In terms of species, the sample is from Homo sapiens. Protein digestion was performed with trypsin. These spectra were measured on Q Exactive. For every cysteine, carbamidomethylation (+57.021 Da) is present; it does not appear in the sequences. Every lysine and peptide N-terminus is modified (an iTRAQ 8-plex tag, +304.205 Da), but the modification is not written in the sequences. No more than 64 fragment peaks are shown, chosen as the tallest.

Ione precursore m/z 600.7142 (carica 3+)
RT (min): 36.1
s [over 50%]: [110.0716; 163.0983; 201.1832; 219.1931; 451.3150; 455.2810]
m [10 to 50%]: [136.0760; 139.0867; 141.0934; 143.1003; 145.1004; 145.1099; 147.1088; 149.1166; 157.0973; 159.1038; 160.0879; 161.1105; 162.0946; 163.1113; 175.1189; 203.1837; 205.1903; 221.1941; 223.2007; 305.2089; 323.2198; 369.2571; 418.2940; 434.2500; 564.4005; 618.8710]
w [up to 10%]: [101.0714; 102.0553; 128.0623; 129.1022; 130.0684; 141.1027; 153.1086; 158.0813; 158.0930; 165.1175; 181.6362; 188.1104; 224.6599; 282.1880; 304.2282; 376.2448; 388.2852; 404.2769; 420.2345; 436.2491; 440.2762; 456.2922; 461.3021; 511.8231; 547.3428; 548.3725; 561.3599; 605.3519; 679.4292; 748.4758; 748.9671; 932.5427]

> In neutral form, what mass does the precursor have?
The calculation (m/z − 1.00728) × 3 returns 1799.121 Da.

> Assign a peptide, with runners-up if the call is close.
#1 KGDIVDIK - high

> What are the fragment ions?
305.2089: tag ion, 369.2571: b1²⁺, 451.3150: y1, 455.2810: b3²⁺, 511.8231: b4²⁺, 561.3599: b5²⁺, 564.4005: y2, 618.8710: b6²⁺, 679.4292: y3